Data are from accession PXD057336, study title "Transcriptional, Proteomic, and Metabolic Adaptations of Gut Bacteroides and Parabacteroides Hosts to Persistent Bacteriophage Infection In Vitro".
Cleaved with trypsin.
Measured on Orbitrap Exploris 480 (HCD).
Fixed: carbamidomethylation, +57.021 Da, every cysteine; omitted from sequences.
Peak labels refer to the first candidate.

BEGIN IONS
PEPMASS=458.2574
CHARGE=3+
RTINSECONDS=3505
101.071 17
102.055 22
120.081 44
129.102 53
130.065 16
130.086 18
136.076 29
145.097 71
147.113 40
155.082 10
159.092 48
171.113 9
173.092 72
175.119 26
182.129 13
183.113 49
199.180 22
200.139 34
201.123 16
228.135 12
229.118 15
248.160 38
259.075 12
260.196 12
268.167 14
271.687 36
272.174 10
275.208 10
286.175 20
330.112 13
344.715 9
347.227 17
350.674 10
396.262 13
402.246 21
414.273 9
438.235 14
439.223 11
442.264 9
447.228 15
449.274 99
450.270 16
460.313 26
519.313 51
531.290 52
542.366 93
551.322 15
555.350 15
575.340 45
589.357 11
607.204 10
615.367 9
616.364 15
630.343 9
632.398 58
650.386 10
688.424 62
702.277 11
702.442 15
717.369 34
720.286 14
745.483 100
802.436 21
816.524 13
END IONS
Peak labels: y1 (175.119), y3 (402.246), y4 (531.290), y5 (717.369), b4 (442.264), b5 (555.350), y5-NH3++ (350.674), a4 (414.273), immonium Q (101.071), immonium E (102.055), immonium W (159.092)
Interpretation: KIAEITWEQVR (confidence 90%)
Modifications: none
Molecular formula: C62H101N17O18
Calculated monoisotopic mass: 1371.7510 Da
Precursor error: -0.5 ppm
Intensity explained: 15%
Cleavages seen: 6 of 10
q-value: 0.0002
Protein match: Large ribosomal subunit protein uL11 (rplK, A0A3E4L209)
Position in protein: 96-106
Species: Bacteroides intestinalis